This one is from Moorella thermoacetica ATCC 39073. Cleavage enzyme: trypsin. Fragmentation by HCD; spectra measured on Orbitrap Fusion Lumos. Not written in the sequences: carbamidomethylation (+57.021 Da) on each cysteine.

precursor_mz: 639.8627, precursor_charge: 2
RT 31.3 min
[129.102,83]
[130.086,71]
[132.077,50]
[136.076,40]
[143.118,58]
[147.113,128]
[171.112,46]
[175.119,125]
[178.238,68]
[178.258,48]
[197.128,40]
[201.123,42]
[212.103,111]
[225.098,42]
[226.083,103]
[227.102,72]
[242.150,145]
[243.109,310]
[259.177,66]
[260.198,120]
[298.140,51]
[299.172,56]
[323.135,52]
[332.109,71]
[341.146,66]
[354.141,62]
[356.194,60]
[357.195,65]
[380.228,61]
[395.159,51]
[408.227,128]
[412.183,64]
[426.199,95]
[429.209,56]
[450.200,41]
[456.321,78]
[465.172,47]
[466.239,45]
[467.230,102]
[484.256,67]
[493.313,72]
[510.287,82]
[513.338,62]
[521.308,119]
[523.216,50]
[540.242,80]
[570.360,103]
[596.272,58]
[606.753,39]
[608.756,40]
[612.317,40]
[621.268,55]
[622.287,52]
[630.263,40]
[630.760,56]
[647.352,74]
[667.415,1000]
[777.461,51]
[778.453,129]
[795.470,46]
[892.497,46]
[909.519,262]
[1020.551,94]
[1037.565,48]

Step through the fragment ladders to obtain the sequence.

The precursor m/z of 639.8627 at charge 2+ translates to a neutral mass of 1277.711 Da.

Stepping through the y ions from the C-terminus, beginning from water plus a proton (19.018):
y1 147.113: +128.095 = K
y2 260.198: +113.085 = L/I
y4 456.321: +196.123 = perhaps P + V (order unknown)
y5 513.338: +57.017 = G
y6 570.360: +57.022 = G
y7 667.415: +97.055 = P
y8 795.470: +128.055 = Q
y9 909.519: +114.049 = N
y10 1037.565: +128.046 = Q
Step from the final y ion to the whole peptide (MH+): 241.15 = perhaps L/I + Q (order unknown)

From a start of one proton (1.007), the b ions read from the N-terminal end:
b? 242.150: +241.143 = perhaps L/I + Q (order unknown)
b? 484.256: +242.106 = perhaps N + Q (order unknown)
b? 612.317: +128.061 = Q

Together the steps give {241.143}QNQPGG{196.123}LK, with each open stretch written as its mass. Mass does not tell L from I, so L stands for either.

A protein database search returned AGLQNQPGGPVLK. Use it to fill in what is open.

Gap 241.143 -> AGL (241.143)
Gap 196.123 -> PV (196.121)
Calculated mass 1277.709 Da; observed 1277.711 Da.

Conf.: very high
Ion assignments: [(129.102, "y1-18"), (130.086, "y1-17"), (143.118, "int. GL-28"), (147.113, "y1"), (171.112, "int. GL"), (197.128, "int. PV"), (212.103, "int. PGG"), (242.150, "b3"), (243.109, "int. QN"), (260.198, "y2"), (299.172, "int. GLQ"), (356.194, "int. LQN"), (408.227, "int. PGGPV"), (456.321, "y4"), (466.239, "b5-18"), (467.230, "b5-17"), (484.256, "b5"), (513.338, "y5"), (521.308, "int. PGGPVL"), (570.360, "y6"), (612.317, "b6"), (667.415, "y7"), (778.453, "y8-17"), (795.470, "y8"), (892.497, "y9-17"), (909.519, "y9"), (1020.551, "y10-17"), (1037.565, "y10")]